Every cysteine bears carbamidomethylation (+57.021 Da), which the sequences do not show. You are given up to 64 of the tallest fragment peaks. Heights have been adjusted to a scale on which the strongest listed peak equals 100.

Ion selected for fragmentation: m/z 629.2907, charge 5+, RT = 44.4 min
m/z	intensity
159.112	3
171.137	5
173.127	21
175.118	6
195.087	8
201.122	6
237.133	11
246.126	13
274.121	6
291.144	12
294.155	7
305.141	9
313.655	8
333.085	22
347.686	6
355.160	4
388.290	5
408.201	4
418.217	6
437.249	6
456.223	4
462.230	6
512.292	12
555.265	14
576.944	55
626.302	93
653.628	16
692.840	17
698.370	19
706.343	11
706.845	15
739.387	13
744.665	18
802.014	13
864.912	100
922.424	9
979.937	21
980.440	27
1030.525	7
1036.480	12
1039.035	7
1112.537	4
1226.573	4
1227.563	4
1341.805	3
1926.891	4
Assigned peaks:
| m/z | ion |
|---|---|
| 173.127 | internal-SI-CO |
| 175.118 | y(1) |
| 195.087 | b(2) |
| 201.122 | internal-SI |
| 237.133 | internal-HV |
| 246.126 | internal-CL-CO |
| 274.121 | internal-CL |
| 294.155 | b(3) |
| 305.141 | b(6)-NH3^2 |
| 313.655 | b(6)^2 |
| 333.085 | internal-GDC |
| 418.217 | y(6)^2 |
| 456.223 | b(9)^2 |
| 512.292 | y(4) |
| 555.265 | b(5) |
| 576.944 | y(14)^3 |
| 626.302 | b(6) |
| 653.628 | y(16)^3 |
| 698.370 | y(5) |
| 706.343 | y(11)^2 |
| 706.845 | y(11)^2 isotope |
| 739.387 | b(7) |
| 744.665 | y(18)^3 |
| 802.014 | y(20)^3 |
| 864.912 | y(14)^2 |
| 922.424 | y(15)^2 |
| 979.937 | y(16)^2 |
| 980.440 | y(16)^2 isotope |
| 1036.480 | y(17)^2 |
| 1226.573 | y(9) |
Possible identities:
1. GHVFNALGDCLDDPGYGKDFEHWSIHR (near certain)
Calculated monoisotopic mass: 3141.4152 Da
Mass error: +0.6 ppm
Share of listed intensity explained: 86%
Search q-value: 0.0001
Protein: ATP synthase subunit beta (atpD, A0R200)

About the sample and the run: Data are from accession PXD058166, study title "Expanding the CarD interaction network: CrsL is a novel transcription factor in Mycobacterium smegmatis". The sample comes from Mycolicibacterium smegmatis. Sample conditions: material: cells; genotype: ApeB-FLAG; treatment: anhydrotetracycline induction; dose: 10 ng/mL anhydrotetracycline; time: stationary phase (24 h); medium: Middlebrook 7H9 with 0.2% glycerol and 0.05% Tween 80; extract: anti-FLAG immunoprecipitation eluate. The sample was digested using trypsin. Acquisition: HCD on Orbitrap Fusion Lumos.